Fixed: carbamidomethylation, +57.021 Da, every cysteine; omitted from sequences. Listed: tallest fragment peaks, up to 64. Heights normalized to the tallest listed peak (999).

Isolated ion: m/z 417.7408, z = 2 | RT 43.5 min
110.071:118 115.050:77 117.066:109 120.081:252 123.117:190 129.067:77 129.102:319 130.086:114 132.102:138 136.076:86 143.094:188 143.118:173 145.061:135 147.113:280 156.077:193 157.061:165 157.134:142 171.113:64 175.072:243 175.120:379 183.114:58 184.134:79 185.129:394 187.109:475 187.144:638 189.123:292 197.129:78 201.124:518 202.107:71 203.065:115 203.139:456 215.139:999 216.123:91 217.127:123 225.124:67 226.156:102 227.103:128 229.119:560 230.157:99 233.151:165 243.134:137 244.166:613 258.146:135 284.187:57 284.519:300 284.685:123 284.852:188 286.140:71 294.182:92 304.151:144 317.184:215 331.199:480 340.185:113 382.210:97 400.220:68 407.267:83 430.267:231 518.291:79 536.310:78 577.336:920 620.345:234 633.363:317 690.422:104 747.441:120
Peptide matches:
1. SGIFVSPK | 0.99
Molecular formula: C39H63N9O11 | Monoisotopic mass: 833.4647 Da | Precursor mass error: +2.8 ppm | Matched intensity: 28% | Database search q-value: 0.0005 | Measured neutral mass: 833.467 Da | Specificity: one end was not made by the enzyme | Order not shown by the fragments: none
Peak identities:
110.071 118 ?
115.050 77 ?
117.066 109 a(2)
120.081 252 imm F
123.117 190 ?
129.067 77 ?
129.102 319 y(1)-H2O
130.086 114 y(1)-NH3
132.102 138 ?
136.076 86 ?
143.094 188 ?
143.118 173 ?
145.061 135 b(2)
147.113 280 y(1)
156.077 193 ?
157.061 165 ?
157.134 142 ?
171.113 64 ?
175.072 243 ?
175.120 379 ?
183.114 58 ?
184.134 79 ?
185.129 394 ?
187.109 475 ?
187.144 638 ?
189.123 292 ?
197.129 78 ?
201.124 518 ?
202.107 71 ?
203.065 115 ?
203.139 456 ?
215.139 999 ?
216.123 91 ?
217.127 123 ?
225.124 67 ?
226.156 102 y(2)-H2O
227.103 128 ?
229.119 560 ?
230.157 99 ?
233.151 165 ?
243.134 137 ?
244.166 613 y(2)
258.146 135 b(3)
284.187 57 ?
284.519 300 ?
284.685 123 ?
284.852 188 ?
286.140 71 ?
294.182 92 ?
304.151 144 ?
317.184 215 ?
331.199 480 y(3)
340.185 113 ?
382.210 97 ?
400.220 68 ?
407.267 83 ?
430.267 231 y(4)
518.291 79 ?
536.310 78 ?
577.336 920 y(5)
620.345 234 ?
633.363 317 ?
690.422 104 y(6)
747.441 120 y(7)

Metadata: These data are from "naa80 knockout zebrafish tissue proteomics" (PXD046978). The biological source of the sample is Danio rerio. Digestion protease: trypsin. Acquisition details: instrument Orbitrap Exploris 480, fragmentation HCD.